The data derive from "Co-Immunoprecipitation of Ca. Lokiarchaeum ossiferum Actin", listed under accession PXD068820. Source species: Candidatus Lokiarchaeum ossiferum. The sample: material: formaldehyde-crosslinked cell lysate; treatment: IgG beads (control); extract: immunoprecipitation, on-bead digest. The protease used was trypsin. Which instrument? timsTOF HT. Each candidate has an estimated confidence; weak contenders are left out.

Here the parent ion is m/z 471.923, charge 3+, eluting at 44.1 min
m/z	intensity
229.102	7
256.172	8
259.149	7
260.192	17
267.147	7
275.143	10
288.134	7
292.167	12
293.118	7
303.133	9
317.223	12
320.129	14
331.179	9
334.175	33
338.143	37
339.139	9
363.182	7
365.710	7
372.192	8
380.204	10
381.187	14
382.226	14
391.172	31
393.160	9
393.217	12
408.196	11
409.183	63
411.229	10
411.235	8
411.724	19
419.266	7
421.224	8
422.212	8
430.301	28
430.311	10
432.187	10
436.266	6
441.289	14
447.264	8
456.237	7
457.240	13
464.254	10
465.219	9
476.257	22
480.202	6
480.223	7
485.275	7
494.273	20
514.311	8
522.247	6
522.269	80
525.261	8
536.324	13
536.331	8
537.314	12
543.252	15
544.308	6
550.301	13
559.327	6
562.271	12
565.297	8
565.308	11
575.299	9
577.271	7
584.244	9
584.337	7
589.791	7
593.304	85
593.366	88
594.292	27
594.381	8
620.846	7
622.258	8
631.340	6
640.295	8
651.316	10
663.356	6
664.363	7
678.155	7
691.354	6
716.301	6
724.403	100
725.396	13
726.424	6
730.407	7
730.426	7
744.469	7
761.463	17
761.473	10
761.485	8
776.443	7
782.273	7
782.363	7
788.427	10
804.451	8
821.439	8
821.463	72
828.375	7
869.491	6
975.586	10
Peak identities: 229.102 [internal PM], 260.192 [y2], 317.223 [y3], 334.175 [internal YLG], 338.143 [b3], 381.187 [a4], 391.172 [b4-H2O], 408.196 [internal MYL], 409.183 [b4], 411.235 [y7++], 430.301 [y4], 465.219 [internal MYLG], 494.273 [a5], 522.269 [b5], 562.271 [internal PMYLG], 565.308 [a6], 575.299 [b6-H2O], 593.304 [b6], 593.366 [y5], 724.403 [y6], 821.463 [y7]
ID: EHAALAPMYLGIK, 99%
Modifications: none
Elemental formula: C65H104N16O17S
Theoretical neutral mass: 1412.7486 Da
Matched intensity: 51%
Cleavages seen: 9 of 12
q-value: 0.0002
Protein: 3-isopropylmalate dehydratase large subunit (NEF87_000074, A0ABY6HMI2)
Position in protein: 573-585
Taxon: Candidatus Lokiarchaeum
Neutral mass: 1412.747 Da
Order not shown by the fragments: E1-A3, I12-K13